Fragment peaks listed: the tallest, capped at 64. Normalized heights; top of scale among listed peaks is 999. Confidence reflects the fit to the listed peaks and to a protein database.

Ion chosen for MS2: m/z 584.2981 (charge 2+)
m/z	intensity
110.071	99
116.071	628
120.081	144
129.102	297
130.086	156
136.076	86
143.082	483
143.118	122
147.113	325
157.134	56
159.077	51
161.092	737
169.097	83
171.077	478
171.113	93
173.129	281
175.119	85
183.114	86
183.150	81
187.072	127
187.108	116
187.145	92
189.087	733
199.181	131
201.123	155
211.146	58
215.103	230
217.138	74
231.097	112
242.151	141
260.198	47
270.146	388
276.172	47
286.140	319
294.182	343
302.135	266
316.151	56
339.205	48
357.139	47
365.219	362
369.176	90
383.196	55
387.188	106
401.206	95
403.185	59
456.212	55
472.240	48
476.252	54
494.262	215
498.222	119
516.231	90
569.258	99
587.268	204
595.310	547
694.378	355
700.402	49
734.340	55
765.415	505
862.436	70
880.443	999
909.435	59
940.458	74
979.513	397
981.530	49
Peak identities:
147.113,y1+ +K
294.182,y2+ +F
365.219,y3+ +A
494.262,y4+ +E
595.310,y5+ +T
694.378,y6+ +V
765.415,y7+ +A
880.443,y8+ +D
979.513,y9+ +V
189.087,b2+ +ST
403.185,b4+ +VD
129.102,y1-H2O+
130.086,y1-NH3+
276.172,y2-H2O+
476.252,y4-H2O+
862.436,y8-H2O+
171.077,b2-H2O+
270.146,b3-H2O+
456.212,b5-H2O+
161.092,a2+
143.118,int AV-CO
159.077,int DA-CO
171.113,int AV
173.129,int TV-CO
183.114,int TV-H2O
187.072,int DA
187.108,int VD-CO
201.123,int TV
215.103,int VD
231.097,int TE
286.140,int VDA
302.135,int TEA
316.151,int TVD
387.188,int TVDA
401.206,int AVTE
120.081,immonium F
Candidates, best first: {"STVDAVTEAFK": "99%"}
Molecular formula: C51H82N12O19 | Intensity explained: 75% | Cleavages seen: 9 of 10 | Order not shown by the fragments: S1-T2

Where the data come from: The sample was obtained from Triticum aestivum. Experimental condition: material: protoplasts; genotype: transient expression of TaSGT1-GFP; treatment: bait TaSGT1-GFP; time: 16 h after transfection; extract: immunoprecipitation eluate. Protein digestion was performed with trypsin. Fragmentation type: HCD.